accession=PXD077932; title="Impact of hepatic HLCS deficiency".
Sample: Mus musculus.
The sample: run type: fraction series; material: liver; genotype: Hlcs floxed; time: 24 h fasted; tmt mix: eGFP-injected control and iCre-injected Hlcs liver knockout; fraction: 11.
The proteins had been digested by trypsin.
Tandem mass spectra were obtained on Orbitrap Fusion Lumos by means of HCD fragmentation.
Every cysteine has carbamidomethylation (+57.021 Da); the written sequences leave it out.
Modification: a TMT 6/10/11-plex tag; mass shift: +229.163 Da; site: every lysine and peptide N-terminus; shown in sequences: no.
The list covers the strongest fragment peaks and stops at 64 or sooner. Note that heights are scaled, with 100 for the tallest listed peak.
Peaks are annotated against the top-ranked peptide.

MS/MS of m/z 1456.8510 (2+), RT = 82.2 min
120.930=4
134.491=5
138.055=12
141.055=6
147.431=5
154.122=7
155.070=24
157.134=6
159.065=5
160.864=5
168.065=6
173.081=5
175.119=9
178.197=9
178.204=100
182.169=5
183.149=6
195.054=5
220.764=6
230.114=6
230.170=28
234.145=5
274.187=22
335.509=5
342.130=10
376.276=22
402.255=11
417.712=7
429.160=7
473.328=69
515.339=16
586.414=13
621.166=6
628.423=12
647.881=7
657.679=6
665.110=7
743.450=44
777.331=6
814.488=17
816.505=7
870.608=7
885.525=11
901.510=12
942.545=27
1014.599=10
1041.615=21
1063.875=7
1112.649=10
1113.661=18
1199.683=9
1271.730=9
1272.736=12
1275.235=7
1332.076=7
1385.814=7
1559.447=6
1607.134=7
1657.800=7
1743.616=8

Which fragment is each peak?
376.276: y1
473.328: y2
586.414: y3
816.505: y5
1014.599: y18(2+)
402.255: b2
515.339: b3
628.423: b4
743.450: b5
814.488: b6
885.525: b7
942.545: b8
1041.615: b9
1112.649: b10
1199.683: b11
230.170: intact tag

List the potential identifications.
TALLDAAGVASLLTTAEAVVTEIPK
Estimated probability: 99%

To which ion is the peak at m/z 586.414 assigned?
The ion y3 gives the peak at m/z 586.414; it corresponds to the last 3 residues (IPK), charge 1+.

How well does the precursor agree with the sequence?
The deviation from the calculated m/z of 1456.8516 is -0.4 ppm.

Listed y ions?
y1, y2, y3, y5 and y18.

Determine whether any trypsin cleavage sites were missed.
Missed cleavages: none.